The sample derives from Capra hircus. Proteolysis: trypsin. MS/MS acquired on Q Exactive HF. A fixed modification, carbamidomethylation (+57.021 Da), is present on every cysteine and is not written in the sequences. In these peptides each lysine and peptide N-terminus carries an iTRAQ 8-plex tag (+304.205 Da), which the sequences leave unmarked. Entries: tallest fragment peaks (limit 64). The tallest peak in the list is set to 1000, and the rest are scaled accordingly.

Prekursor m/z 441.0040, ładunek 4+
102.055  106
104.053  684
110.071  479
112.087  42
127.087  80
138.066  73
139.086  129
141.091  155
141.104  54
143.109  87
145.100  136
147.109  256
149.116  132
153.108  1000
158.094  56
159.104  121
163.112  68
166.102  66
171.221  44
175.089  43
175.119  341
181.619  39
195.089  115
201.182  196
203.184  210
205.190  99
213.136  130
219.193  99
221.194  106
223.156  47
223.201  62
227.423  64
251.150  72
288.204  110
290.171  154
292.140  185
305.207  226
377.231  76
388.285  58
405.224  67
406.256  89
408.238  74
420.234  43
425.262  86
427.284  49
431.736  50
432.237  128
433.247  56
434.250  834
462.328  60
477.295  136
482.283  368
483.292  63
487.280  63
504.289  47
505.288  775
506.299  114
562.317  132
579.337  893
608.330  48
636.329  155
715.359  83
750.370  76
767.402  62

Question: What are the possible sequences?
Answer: EAMNKPGHLR [high, 99%]

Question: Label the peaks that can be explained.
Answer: {"immonium E": 102.055, "immonium M": 104.053, "immonium H": 110.071, "immonium R-NH3": 112.087, "y1-NH3": 158.094, "y1": 175.119, "int(GH)": 195.089, "y3++": 213.136, "int(HL-CO)": 223.156, "int(HL)": 251.150, "y2": 288.204, "y5++": 290.171, "int(PGH)": 292.140, "int(PGHL)": 405.224, "a1": 406.256, "y3-NH3": 408.238, "y3": 425.262, "b1": 434.250, "a2": 477.295, "y4": 482.283, "b2-H2O": 487.280, "b2": 505.288, "y5-NH3": 562.317, "y5": 579.337, "a3": 608.330, "b3": 636.329, "b4": 750.370}